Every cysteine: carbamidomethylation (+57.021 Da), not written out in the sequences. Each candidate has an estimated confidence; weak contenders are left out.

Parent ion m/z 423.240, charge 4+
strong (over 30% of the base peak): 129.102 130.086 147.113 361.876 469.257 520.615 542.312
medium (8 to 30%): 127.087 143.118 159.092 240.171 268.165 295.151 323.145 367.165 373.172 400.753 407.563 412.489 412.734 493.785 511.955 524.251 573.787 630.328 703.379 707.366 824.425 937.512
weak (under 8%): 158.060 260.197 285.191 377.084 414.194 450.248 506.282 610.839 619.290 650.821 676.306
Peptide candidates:
1) (+43.01)-LKGGAHPGEGRVEVLK - low, 55%
2) LK(+43.01)GGAHPGEGRVEVLK - very low, 30%
Protein: Lysyl oxidase homolog 3 (LOXL3, P58215)
Position in protein: 309-324
Neutral mass: 1688.931 Da
Fragment annotation, assuming the first:
y14+++ 469.26
y10++ 542.31
a1 129.10
y1 147.11
y10+++ 361.88
y1-NH3 130.09
GGAH internal 323.15
y7++ 400.75
y15+++ 511.96
y9++ 493.79
b2-NH3 268.17
y14++ 703.38
y11+++ 407.56
b14-NH3++ 707.37
y11++ 610.84
b2 285.19
y2 260.20
y13+++ 450.25

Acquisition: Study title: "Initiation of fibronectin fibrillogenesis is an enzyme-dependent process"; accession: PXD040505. Sample from Homo sapiens. Protein digestion was performed with trypsin. Fragmentation was carried out by HCD.